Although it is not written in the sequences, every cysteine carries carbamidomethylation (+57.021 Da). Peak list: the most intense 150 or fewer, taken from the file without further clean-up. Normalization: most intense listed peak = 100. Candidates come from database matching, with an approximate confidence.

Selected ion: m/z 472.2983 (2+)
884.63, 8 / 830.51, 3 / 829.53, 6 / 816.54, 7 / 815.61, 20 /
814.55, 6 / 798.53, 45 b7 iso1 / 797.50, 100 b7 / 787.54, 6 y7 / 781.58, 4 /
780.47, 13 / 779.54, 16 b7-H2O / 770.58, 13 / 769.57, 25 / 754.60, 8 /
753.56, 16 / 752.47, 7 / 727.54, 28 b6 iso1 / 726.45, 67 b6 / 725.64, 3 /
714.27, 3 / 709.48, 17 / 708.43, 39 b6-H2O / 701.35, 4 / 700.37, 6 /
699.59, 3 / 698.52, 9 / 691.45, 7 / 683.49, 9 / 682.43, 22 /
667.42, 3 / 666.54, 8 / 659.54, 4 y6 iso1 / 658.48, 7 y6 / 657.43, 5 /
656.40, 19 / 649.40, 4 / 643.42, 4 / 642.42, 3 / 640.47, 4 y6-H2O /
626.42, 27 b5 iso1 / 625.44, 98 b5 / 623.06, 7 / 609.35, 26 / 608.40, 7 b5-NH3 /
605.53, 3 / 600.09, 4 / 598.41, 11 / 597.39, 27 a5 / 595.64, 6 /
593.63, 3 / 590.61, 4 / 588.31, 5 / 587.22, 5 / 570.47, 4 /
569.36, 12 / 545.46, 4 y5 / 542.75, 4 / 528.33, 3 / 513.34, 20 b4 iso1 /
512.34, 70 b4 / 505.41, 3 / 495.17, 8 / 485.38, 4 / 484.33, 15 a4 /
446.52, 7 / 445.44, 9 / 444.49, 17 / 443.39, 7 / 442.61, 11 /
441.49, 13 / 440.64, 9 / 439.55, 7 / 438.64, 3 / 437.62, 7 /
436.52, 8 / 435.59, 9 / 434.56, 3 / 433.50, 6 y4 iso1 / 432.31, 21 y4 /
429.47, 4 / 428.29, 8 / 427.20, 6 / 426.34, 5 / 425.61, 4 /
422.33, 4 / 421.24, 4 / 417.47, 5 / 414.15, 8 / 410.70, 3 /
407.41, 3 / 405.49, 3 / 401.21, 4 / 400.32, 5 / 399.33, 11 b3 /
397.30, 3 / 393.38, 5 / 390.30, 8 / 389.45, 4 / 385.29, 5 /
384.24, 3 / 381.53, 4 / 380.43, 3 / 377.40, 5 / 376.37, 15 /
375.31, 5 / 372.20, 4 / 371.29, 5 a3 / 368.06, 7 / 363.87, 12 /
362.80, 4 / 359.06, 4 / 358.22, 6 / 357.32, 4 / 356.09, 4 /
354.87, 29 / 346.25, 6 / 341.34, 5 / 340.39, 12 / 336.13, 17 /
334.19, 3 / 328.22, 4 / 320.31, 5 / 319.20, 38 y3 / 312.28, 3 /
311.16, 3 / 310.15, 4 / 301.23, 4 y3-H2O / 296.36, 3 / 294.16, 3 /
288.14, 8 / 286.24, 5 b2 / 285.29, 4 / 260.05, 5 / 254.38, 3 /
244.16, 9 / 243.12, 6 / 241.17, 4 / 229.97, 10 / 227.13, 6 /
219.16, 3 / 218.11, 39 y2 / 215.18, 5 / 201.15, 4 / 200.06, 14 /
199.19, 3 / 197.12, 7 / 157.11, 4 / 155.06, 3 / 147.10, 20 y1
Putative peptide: RELIITAK
Confidence in the match: confident, 99%
Runners-up: none
Molecular formula: C42H78N12O12
Theoretical neutral mass: 942.5862 Da
Error: -4.4 ppm
Intensity explained: 46%
Backbone bonds with an ion: 7 of 7
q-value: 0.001
From protein: Uncharacterized protein (mhp108, Q601U3)
Taxon: Mesomycoplasma hyopneumoniae

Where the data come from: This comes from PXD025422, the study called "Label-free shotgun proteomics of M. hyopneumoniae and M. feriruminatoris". Organisms in this study: Mesomycoplasma hyopneumoniae 232 and Mycoplasma feriruminatoris. Experimental condition: strain: 232; material: cells; medium: Hayflick medium without glucose with 0.5% sodium pyruvate; time: 48 h growth. Proteolytic enzyme: trypsin. Spectra were acquired by CID fragmentation; the instrument was LTQ Orbitrap Velos. MS2 resolution: low (0.5 m/z tolerance).